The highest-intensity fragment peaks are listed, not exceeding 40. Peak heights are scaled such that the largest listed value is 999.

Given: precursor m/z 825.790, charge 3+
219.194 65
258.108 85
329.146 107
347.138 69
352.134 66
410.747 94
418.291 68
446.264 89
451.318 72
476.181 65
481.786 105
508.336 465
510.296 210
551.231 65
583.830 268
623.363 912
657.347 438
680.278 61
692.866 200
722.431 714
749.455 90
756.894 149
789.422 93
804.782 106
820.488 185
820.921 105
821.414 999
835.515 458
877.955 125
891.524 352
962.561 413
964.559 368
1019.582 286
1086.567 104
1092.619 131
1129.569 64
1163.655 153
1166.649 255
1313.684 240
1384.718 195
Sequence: (itraq8)-LAM(ox)LAAAGFM(ox)AQELVNGK(itraq8)
Reliability: 99%
Modifications: an iTRAQ 8-plex tag on the N-terminus, oxidation on M3, oxidation on M10 and an iTRAQ 8-plex tag on K18
Elemental formula: C95[13C]14H183N27[15N]2O31S2
Calculated mass: 2474.3487 Da
Share of listed intensity explained: 32%
Bond coverage: 11 of 17
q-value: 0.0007
Source protein: Uncharacterized protein (PTTT1_LOCUS39300, A0A8J9SEX7)
Location: 152-169
Species: Phaeodactylum tricornutum
Peak labels: y2 508.336, b7 962.561, b6 891.524, b8 1019.582, b9 1166.649, b10 1313.684, b11 1384.718, b5 820.488, int. AQE 329.146, b4 749.455, y1 451.318, int. M(ox)AQ 347.138, b1 418.291, int. GFM(ox) 352.134, int. M(ox)AQE 476.181

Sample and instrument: The sample analysed here came from Phaeodactylum tricornutum. Sample details: material: cells. Protease: trypsin. The instrument in this experiment was LTQ Orbitrap Velos.